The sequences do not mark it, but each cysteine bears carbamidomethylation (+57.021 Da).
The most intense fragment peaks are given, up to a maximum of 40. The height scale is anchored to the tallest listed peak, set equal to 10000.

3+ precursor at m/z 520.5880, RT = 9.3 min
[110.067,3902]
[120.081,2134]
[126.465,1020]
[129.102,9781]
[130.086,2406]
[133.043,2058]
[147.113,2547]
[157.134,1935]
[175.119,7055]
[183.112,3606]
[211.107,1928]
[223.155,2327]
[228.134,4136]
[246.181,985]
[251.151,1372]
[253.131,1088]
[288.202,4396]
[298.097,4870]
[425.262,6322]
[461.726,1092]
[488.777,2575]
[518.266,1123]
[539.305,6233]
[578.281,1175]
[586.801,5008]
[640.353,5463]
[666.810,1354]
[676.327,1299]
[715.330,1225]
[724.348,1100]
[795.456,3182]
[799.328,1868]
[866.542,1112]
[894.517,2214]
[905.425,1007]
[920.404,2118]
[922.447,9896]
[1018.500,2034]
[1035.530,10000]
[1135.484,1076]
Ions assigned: 133.043 is Imm-C(cam), 175.119 is y1+, 211.107 is b2-NH3+, 223.155 is int(HI-CO), 228.134 is b2+, 251.151 is int(HI), 288.202 is y2+, 298.097 is int(CH), 425.262 is y3+, 461.726 is y8++, 518.266 is y9++, 539.305 is y4+, 578.281 is y10-NH3++, 586.801 is y10++, 640.353 is y5+, 666.810 is y11++, 715.330 is y12-NH3++, 905.425 is y8-NH3+, 920.404 is b8+, 922.447 is y8+, 1018.500 is y9-NH3+, 1035.530 is y9+, 1135.484 is b10+
Suggested sequence: LNCHID(-18.01)GQTNHLR
ID confidence: highly likely, 85%
Mods: dehydration on D6 | Explained intensity: 66% | From protein: Ubiquitin carboxyl-terminal hydrolase (SMACR_06800, A0A8S8ZPZ3) | Residues: 263-275 | Order not fixed by the main ion series: L1-N2, D6-Q8

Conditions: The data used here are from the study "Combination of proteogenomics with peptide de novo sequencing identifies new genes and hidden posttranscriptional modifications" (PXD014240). Sample origin: Sordaria macrospora. Recorded for this sample: strain: R19027 (wild type); genotype: wild type; genome: PRJNA391581; material: mycelium; time: 7 days; medium: BMM liquid medium; method: trypsin digestion, pH 8. Proteins were proteolysed with trypsin.